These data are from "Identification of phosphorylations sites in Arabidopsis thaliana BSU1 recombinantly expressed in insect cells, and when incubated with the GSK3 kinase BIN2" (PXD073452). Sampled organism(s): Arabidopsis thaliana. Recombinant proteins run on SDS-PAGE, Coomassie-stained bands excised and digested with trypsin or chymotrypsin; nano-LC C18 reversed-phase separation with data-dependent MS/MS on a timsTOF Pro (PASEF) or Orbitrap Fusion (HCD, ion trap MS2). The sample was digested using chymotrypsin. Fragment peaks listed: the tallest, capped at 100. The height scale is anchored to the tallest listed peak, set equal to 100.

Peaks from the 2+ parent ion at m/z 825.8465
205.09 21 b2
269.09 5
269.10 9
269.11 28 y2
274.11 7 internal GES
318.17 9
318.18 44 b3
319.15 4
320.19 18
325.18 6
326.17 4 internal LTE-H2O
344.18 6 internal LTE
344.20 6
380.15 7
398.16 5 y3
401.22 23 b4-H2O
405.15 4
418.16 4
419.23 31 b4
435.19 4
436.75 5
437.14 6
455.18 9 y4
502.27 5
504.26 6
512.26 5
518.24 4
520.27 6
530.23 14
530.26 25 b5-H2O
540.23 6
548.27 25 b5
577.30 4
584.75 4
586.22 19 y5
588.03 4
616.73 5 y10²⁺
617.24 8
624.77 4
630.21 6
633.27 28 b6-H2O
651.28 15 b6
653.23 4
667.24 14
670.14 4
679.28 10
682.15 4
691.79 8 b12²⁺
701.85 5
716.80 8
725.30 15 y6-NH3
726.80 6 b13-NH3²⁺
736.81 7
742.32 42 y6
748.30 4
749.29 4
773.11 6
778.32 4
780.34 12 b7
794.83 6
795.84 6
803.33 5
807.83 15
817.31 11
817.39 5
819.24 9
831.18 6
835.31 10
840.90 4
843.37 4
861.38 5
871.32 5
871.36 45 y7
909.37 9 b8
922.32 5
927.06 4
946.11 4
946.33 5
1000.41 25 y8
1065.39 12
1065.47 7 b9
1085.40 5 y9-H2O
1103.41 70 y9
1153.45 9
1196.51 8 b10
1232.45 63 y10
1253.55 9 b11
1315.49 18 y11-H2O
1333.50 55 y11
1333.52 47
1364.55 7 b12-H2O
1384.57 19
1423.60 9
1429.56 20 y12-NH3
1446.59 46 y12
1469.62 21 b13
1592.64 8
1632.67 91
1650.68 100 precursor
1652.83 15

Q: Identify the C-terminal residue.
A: Tyrosine, symbol Y.

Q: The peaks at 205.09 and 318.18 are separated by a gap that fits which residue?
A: Gap 113.09: leucine or isoleucine (L/I), residue mass 113.08.

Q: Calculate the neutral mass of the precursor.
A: Using (m/z − 1.00728) × 2, the mass is 1649.678 Da.

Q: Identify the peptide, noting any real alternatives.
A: GFLTECEERMGESY (prob. 0.99)